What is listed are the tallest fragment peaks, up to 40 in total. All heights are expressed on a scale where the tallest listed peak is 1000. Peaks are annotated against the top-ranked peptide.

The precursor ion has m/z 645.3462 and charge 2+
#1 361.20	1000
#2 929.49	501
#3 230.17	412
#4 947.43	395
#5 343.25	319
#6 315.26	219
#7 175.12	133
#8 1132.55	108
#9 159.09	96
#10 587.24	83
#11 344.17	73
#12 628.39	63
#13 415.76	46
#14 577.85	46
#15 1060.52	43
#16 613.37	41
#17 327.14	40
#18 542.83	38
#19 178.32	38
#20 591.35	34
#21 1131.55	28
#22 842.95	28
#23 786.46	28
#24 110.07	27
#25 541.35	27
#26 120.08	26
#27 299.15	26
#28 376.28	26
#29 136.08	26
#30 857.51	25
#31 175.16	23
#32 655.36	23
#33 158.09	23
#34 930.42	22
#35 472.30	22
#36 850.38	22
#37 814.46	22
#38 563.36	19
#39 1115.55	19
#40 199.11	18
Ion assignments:
mz,ion
175.12,y1 +R
361.20,y2 +W
850.38,y6
947.43,y7 +P
343.25,b1 +(tmt)-L
541.35,b3 +PT
628.39,b4 +S
814.46,b5 +W
929.49,b6 +D
158.09,y1-NH3
344.17,y2-NH3
930.42,y7-NH3
315.26,a1
199.11,internal PT
587.24,internal PTSWD
159.09,imm(W)
230.17,intact tag
Possible sequences:
#1 (tmt)-LPTSWDWR [secure, 99%]
Elemental formula: C58[13C]4H89N14[15N]O15; Monoisotopic mass: 1288.6767 Da; Precursor mass error: +0.9 ppm; Matched intensity: 81%; Backbone bonds with an ion: 7 of 7; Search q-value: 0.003; Taxon: Homo sapiens; Measured neutral mass: 1288.678 Da; Cleavage: one end was not made by the enzyme; Order not shown by the fragments: none

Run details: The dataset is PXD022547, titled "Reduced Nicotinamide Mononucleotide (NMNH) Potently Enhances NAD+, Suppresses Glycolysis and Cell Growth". Species sampled: Homo sapiens. Sample conditions: material: cultured cells. Cleavage enzyme: trypsin. Measured on Orbitrap Fusion Lumos (HCD).